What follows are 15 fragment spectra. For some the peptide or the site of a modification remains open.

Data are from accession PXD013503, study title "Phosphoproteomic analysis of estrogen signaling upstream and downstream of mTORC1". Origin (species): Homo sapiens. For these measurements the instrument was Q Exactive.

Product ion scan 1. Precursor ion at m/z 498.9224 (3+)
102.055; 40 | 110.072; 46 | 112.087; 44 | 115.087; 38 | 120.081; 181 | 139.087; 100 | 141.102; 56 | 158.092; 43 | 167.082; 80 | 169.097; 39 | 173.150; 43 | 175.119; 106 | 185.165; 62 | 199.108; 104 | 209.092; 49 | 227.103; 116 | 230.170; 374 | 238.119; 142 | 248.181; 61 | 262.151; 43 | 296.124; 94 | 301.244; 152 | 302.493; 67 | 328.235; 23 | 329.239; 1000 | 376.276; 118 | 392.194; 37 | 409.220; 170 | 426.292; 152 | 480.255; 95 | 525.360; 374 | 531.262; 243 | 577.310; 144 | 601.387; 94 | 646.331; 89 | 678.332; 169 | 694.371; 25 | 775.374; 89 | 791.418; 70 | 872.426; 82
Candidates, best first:
* (+229.16)-VPVPES(+79.97)PAFSR, near certain, 99%
Calculated monoisotopic mass: 1493.7482 Da
Protein: Killer cell lectin-like receptor subfamily G member 2 (KLRG2, A4D1S0)
Fragment assignments: b1 at 329.239 | cleaved tag at 230.170 | b3 at 525.360 | F immonium at 120.081 | y3 at 409.220 | a1 at 301.244 | b2 at 426.292 | y5 at 577.310 | PE internal at 227.103 | y1 at 175.119 | PE-CO internal at 199.108 | y4 at 480.255 | y7-H3PO4 at 775.374 | y6-H3PO4 at 646.331 | y8-H3PO4 at 872.426 | PA-CO internal at 141.102 | PE-H2O internal at 209.092 | R-NH3 immonium at 112.087 | y2 at 262.151 | y1-NH3 at 158.092 | E immonium at 102.055 | PA internal at 169.097 | y3-NH3 at 392.194

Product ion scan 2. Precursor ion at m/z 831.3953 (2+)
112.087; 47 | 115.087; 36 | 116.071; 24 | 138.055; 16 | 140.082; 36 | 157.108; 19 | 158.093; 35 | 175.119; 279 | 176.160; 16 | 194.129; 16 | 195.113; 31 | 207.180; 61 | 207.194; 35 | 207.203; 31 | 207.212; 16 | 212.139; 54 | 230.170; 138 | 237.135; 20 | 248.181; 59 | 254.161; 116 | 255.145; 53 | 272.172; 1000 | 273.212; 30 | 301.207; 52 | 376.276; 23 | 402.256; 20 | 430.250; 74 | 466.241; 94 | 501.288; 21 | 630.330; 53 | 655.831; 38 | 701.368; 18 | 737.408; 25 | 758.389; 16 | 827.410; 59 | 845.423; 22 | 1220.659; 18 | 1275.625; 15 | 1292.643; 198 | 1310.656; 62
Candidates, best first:
* (+229.16)-AEAEAGS(+79.97)PRPDPR, near certain, 99%
Calculated monoisotopic mass: 1660.7773 Da
Protein: Epiplakin (EPPK1, P58107)
Fragment assignments: y2 at 272.172 | y1 at 175.119 | b11-H3PO4 at 1292.643 | cleaved tag at 230.170 | y2-H2O at 254.161 | y4-H2O at 466.241 | b2 at 430.250 | b7-H3PO4 at 827.410 | y2-NH3 at 255.145 | b4 at 630.330 | b1 at 301.207 | R-NH3 immonium at 112.087 | y1-NH3 at 158.093 | a1 at 273.212 | y6 at 737.408 | b3 at 501.288 | a2 at 402.256 | y1-H2O at 157.108 | b5 at 701.368 | b6 at 758.389

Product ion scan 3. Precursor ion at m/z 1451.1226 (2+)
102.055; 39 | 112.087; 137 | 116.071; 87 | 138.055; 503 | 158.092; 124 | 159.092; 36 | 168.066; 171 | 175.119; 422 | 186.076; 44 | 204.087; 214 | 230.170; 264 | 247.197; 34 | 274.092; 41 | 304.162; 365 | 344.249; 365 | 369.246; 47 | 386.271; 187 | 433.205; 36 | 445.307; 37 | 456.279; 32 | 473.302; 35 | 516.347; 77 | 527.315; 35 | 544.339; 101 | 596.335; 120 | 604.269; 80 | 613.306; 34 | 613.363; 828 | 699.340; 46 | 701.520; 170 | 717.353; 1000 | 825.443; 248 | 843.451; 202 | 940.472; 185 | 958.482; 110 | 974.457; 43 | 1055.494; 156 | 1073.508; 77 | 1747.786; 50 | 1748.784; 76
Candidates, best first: unidentified

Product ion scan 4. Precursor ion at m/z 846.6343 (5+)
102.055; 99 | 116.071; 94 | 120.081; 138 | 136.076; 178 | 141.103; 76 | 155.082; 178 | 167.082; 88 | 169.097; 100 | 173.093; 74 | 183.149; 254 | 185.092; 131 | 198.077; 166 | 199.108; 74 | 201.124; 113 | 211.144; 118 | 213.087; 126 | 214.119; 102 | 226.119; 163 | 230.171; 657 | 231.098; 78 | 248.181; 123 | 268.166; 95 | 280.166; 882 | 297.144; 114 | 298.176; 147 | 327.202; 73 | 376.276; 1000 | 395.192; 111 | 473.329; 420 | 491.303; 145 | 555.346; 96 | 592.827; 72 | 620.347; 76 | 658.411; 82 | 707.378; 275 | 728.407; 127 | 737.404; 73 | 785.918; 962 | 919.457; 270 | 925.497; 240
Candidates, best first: no reliable match

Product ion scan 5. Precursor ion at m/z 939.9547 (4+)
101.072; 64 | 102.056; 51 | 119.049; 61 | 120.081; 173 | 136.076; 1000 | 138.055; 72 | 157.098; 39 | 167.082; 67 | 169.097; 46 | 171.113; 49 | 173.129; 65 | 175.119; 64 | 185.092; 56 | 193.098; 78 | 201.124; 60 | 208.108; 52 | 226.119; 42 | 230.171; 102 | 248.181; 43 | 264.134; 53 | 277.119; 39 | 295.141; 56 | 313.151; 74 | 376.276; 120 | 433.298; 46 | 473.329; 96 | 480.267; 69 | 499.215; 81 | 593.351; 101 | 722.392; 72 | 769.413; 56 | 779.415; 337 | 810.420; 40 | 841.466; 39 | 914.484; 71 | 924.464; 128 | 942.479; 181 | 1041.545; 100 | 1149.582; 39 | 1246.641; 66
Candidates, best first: no confident match

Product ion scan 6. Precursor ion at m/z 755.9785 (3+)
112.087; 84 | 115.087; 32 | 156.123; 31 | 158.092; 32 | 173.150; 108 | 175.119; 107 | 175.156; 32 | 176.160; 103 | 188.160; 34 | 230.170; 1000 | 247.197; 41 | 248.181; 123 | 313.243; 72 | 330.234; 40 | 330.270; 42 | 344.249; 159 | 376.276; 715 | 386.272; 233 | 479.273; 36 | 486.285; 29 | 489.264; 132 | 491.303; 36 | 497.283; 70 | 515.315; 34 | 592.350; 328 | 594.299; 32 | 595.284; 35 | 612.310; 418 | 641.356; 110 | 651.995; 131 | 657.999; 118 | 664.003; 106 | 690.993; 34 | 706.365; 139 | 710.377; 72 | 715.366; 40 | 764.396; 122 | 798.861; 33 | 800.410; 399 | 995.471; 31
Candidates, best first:
* (+229.16)-REGS(+79.97)S(+79.97)S(+79.97)SEGRGDTDK(+229.16), long shot, 35%
* (+229.16)-REGS(+79.97)SS(+79.97)S(+79.97)EGRGDTDK(+229.16), long shot, 25%
* (+229.16)-REGS(+79.97)S(+79.97)SS(+79.97)EGRGDTDK(+229.16), long shot, 25%
* (+229.16)-REGSS(+79.97)S(+79.97)S(+79.97)EGRGDTDK(+229.16), long shot, 10%
Localization is not certain.
Protein: Splicing factor, arginine/serine-rich 19 (SCAF1, Q9H7N4)
Fragment assignments (first sequence): cleaved tag at 230.170 | y1 at 376.276 | y3 at 592.350 | b1 at 386.272 | y7++ at 489.264 | y5 at 764.396 | b4-H3PO4 at 641.356 | R-NH3 immonium at 112.087 | y2 at 491.303 | b2 at 515.315

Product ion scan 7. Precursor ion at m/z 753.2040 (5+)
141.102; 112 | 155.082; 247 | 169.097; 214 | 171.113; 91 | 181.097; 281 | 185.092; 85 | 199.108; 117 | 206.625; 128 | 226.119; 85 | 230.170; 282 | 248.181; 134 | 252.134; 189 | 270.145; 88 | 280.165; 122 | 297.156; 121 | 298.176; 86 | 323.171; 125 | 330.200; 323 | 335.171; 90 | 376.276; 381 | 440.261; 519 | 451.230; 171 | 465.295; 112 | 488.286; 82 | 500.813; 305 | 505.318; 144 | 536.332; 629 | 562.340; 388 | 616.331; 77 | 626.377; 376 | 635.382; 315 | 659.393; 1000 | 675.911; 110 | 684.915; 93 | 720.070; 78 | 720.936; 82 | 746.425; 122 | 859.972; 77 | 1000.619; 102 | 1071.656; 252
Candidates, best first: unidentified

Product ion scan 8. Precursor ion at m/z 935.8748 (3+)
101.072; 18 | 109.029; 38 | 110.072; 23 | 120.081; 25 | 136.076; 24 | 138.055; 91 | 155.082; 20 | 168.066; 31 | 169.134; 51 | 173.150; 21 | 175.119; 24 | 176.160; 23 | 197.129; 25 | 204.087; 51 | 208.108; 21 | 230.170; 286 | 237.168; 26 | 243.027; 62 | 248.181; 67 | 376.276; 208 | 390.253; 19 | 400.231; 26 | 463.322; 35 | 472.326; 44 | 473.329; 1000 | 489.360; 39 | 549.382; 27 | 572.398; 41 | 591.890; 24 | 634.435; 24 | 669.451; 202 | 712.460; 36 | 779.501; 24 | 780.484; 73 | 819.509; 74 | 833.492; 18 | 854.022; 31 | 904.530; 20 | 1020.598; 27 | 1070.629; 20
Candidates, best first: unassigned

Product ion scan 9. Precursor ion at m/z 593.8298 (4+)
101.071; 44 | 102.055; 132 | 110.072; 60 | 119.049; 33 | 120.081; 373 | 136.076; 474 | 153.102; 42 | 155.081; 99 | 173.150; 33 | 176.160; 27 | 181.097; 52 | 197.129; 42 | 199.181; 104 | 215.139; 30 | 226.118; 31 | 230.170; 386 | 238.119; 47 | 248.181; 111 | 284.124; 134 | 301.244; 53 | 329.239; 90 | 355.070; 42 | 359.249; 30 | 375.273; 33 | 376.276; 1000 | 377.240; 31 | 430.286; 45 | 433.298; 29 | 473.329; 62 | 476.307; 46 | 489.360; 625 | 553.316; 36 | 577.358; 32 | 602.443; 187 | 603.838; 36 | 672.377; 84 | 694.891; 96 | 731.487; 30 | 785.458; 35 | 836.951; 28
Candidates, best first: none found

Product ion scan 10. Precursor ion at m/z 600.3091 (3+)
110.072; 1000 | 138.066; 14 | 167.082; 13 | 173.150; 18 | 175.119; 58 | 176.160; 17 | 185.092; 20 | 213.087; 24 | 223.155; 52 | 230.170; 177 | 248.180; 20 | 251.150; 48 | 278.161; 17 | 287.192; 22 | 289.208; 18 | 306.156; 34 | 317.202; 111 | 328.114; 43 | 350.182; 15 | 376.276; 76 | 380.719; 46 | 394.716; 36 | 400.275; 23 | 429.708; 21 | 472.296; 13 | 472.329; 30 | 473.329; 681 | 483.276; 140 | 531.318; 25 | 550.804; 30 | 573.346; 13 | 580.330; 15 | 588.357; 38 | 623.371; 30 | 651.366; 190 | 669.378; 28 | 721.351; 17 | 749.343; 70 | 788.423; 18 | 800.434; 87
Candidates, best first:
* (+229.16)-SPS(+79.97)PAHLPDDPK(+229.16), near certain, 98%
Calculated monoisotopic mass: 1797.9068 Da
Protein: La-related protein 4B (LARP4B, Q92615)
Fragment assignments: H immonium at 110.072 | y2 at 473.329 | b5-H3PO4 at 651.366 | cleaved tag at 230.170 | b3-H3PO4 at 483.276 | b1 at 317.202 | y5 at 800.434 | y1 at 376.276 | b5 at 749.343 | HL-CO internal at 223.155 | HL internal at 251.150 | PDD internal at 328.114 | y3 at 588.357 | b6-H3PO4++ at 394.716 | PAH internal at 306.156 | PD internal at 213.087 | PD-CO internal at 185.092 | a1 at 289.208 | b6-H3PO4 at 788.423 | a5 at 721.351 | b4-H3PO4 at 580.330

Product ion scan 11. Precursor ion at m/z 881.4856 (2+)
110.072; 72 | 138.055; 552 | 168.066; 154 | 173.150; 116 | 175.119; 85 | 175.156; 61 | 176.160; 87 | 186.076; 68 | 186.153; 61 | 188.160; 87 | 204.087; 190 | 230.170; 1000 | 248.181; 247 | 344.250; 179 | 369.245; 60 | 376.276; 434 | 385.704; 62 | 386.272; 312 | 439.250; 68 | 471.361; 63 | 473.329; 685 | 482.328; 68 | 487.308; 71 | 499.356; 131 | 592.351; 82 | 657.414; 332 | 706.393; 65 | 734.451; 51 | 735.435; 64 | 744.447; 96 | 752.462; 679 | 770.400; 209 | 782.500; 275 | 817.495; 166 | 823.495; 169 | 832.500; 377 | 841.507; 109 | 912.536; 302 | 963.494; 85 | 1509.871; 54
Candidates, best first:
* (+229.16)-RLPSS(+79.97)PASPSPK(+229.16), likely, 80%
* (+229.16)-RLPS(+79.97)SPASPSPK(+229.16), long shot, 15%
Localization is not certain.
Protein: Band 4.1-like protein 1 (EPB41L1, Q9H4G0)
Fragment assignments (first sequence): cleaved tag at 230.170 | y2 at 473.329 | b5-H3PO4 at 752.462 | y1 at 376.276 | parent-H3PO4++ at 832.500 | y4 at 657.414 | b1 at 386.272 | y7 at 912.536 | b2 at 499.356 | y5 at 744.447 | b2-NH3 at 482.328 | a2 at 471.361

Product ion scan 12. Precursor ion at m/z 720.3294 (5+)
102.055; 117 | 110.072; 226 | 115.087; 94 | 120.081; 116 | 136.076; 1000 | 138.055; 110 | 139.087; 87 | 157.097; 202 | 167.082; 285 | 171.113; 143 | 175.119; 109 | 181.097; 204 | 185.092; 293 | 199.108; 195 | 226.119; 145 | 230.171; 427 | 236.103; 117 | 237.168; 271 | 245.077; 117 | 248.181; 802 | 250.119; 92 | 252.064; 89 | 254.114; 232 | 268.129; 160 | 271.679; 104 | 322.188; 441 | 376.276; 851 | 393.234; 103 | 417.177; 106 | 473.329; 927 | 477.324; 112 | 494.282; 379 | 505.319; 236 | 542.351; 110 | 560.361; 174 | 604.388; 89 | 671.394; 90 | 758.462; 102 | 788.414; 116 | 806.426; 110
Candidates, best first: none found

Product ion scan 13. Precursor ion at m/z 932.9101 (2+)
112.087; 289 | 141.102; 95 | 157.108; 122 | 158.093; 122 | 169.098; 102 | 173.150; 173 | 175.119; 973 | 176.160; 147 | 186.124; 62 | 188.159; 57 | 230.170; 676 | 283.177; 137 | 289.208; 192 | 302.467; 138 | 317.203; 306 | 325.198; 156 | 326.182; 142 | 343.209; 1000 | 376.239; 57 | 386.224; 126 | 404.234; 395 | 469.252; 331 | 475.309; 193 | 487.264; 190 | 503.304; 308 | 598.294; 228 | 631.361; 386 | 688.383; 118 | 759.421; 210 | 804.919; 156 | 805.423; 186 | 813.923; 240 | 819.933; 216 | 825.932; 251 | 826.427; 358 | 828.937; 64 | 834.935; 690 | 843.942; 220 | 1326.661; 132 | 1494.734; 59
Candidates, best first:
* (+229.16)-SSVQGAS(+79.97)SREGS(+79.97)PAR, toss-up, 50%
* (+229.16)-SSVQGASS(+79.97)REGS(+79.97)PAR, toss-up, 45%
Localization is not certain.
Protein: BAG family molecular chaperone regulator 3 (BAG3, O95817)
Fragment assignments (first sequence): y3 at 343.209 | y1 at 175.119 | cleaved tag at 230.170 | b2 at 404.234 | b4 at 631.361 | y5-H3PO4 at 469.252 | b3 at 503.304 | b1 at 317.203 | R-NH3 immonium at 112.087 | y6-H3PO4 at 598.294 | b6 at 759.421 | a3 at 475.309 | a1 at 289.208 | y3-H2O at 325.198 | y3-NH3 at 326.182 | b2-H2O at 386.224 | y1-NH3 at 158.093 | y1-H2O at 157.108 | b5 at 688.383 | PA internal at 169.098 | PA-CO internal at 141.102 | a2 at 376.239

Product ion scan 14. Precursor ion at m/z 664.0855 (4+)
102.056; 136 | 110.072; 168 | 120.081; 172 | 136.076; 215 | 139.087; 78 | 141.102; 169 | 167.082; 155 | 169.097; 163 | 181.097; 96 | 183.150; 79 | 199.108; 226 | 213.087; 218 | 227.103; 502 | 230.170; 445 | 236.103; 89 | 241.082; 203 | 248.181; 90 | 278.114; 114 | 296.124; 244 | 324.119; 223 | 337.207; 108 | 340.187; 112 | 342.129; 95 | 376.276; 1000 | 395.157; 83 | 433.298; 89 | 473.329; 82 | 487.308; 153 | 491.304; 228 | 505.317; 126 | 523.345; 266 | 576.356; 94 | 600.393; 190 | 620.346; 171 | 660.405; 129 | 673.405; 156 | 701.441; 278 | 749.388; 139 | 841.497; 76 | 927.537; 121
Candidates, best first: not identified

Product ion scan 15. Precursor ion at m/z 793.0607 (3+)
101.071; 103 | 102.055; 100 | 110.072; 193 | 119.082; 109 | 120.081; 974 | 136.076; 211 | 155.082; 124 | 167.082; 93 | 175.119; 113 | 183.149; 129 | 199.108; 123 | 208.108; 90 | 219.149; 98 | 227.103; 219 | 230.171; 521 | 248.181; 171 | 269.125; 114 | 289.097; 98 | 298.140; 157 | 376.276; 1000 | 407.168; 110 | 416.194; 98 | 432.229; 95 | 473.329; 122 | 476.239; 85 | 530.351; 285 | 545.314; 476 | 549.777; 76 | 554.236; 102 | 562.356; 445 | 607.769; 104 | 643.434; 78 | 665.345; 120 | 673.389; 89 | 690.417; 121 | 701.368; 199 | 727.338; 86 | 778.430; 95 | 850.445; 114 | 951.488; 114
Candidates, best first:
* (+229.16)-DSLSS(+79.97)PGNFVLTC(+57.02)QWK(+229.16), likely, 80%
* (+229.16)-DSLS(+79.97)SPGNFVLTC(+57.02)QWK(+229.16), long shot, 15%
Localization is not certain.
Protein: Breast cancer anti-estrogen resistance protein 3 (BCAR3, O75815)
Fragment assignments (first sequence): y1 at 376.276 | F immonium at 120.081 | cleaved tag at 230.171 | b3 at 545.314 | y2 at 562.356 | b5-H3PO4 at 701.368 | PG internal at 155.082 | y3 at 690.417 | y4 at 850.445 | y5 at 951.488 | PGN internal at 269.125 | Q immonium at 101.071 | PGNF internal at 416.194 | C(+57.02)Q internal at 289.097 | b2 at 432.229 | y3-NH3 at 673.389